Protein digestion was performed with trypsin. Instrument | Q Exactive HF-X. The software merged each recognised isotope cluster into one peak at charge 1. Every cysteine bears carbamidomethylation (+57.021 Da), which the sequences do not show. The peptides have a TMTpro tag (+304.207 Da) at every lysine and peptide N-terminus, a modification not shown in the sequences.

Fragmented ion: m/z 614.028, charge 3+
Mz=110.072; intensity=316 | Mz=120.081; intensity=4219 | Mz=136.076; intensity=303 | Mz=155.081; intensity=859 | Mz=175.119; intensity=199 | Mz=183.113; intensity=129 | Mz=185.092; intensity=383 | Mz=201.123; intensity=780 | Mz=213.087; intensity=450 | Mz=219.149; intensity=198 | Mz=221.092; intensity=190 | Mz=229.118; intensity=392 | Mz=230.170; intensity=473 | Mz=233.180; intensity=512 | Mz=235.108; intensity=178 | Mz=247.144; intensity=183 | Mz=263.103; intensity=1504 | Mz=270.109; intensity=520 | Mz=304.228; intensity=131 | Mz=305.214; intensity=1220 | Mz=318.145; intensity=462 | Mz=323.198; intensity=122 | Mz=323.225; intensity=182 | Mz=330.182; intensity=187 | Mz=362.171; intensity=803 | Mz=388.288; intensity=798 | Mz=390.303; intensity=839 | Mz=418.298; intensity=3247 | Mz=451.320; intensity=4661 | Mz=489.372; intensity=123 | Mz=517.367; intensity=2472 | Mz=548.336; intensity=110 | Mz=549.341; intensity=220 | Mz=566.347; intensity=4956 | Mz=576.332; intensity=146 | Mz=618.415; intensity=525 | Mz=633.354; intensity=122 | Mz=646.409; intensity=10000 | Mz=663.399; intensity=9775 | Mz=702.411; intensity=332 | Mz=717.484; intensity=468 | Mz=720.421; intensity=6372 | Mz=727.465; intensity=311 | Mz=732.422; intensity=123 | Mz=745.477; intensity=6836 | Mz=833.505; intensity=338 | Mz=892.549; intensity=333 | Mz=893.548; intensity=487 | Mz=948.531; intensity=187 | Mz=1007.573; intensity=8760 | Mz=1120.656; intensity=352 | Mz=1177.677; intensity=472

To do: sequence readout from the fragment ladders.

The neutral mass of the precursor (m/z 614.028, 3+) is 1839.062 Da.

For the y series, read from the C-terminus and start from water plus a proton (19.018):
y1 451.320: +432.302 = K(+304.21)
y2 566.347: +115.027 = D
y3 663.399: +97.052 = P
y4 720.421: +57.022 = G
y5 833.505: +113.084 = L/I
y6 948.531: +115.026 = D
Subtract the last y ion from the whole peptide (MH+): 891.54 = an unread stretch

With a proton (1.007) as the starting point, the b ladder from the N-terminus reads:
b1 418.298: +417.291 = L/I with the terminal +304.21
b2 517.367: +99.069 = V
b3 646.409: +129.042 = E
b4 745.477: +99.068 = V
b5 892.549: +147.072 = F
b6 1007.573: +115.024 = D
b7 1120.656: +113.083 = L/I
b8 1177.677: +57.021 = G
Between the last b ion and the whole peptide (MH+ - H2O): 644.38 = an unread stretch

The sequence assigned to this spectrum is IVEVFDIGPDK, and its computed mass is 1839.064 Da. Note that the steps do not separate L from I.

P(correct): 0.99
Ion assignments:
120.081 → imm F
155.081 → internal-GP
185.092 → internal-PD-CO
201.123 → internal-VE-CO
213.087 → internal-PD
219.149 → internal-VF-CO
229.118 → internal-VE
235.108 → internal-FD-CO
247.144 → internal-VF
263.103 → internal-FD
270.109 → internal-GPD
305.214 → whole tag
323.198 → y3-H2O 2+
362.171 → internal-VFD
390.303 → a1
418.298 → b1
451.320 → y1
489.372 → a2
517.367 → b2
548.336 → y2-H2O
566.347 → y2
618.415 → a3
646.409 → b3
663.399 → y3
702.411 → y4-H2O
717.484 → a4
720.421 → y4
727.465 → b4-H2O
745.477 → b4
833.505 → y5
892.549 → b5
948.531 → y6
1007.573 → b6
1120.656 → b7
1177.677 → b8